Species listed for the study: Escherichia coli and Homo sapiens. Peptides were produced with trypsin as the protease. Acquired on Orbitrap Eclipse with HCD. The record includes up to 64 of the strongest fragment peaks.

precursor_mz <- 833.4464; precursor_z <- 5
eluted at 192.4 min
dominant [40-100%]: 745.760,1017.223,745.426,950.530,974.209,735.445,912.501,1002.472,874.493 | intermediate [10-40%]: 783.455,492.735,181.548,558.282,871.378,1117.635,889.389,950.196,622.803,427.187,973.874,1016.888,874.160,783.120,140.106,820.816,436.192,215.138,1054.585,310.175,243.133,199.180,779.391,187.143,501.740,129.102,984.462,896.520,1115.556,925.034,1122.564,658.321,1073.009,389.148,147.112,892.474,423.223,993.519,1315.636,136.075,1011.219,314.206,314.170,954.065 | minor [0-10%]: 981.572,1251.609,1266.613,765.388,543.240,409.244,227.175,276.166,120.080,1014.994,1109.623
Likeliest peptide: K(cam)DGNASGTTLLEALDC(cam)ILPPTRPTDKPLRLPLQDVYK
Assignment confidence: 0.25
Could also be: KD(cam)GNASGTTLLEALDC(cam)ILPPTRPTDKPLRLPLQDVYK (prob. 0.10); something unlisted (prob. 0.65)
Measured neutral mass: 4162.196 Da
Peaks accounted for for the leading candidate:
ion	m/z
y19+++ 13C	745.760
y26+++ 13C	1017.223
y19+++	745.426
y24+++ 13C	950.530
y25+++ 13C	974.209
y12++	735.445
y23+++	912.501
b10	1002.472
y22+++ 13C	874.493
y20+++ 13C	783.455
b10-H2O++	492.735
b11++	558.282
b9-H2O	871.378
y19++	1117.635
b9	889.389
y24+++	950.196
b12++	622.803
y25+++	973.874
y26+++	1016.888
y22+++	874.160
y20+++	783.120
y21+++	820.816
b9-H2O++	436.192
internal TL	215.138
y27+++	1054.585
y2	310.175
internal LE	243.133
internal LL-CO	199.180
internal TL-CO	187.143
b10++	501.740
y1-H2O	129.102
b10-H2O	984.462
b11	1115.556
b13++	658.321
internal LDC(cam)	389.148
y1	147.112
y7-NH3++	423.223
b13	1315.636
immonium Y	136.075
internal LEA	314.170
y3	409.244
internal LL	227.175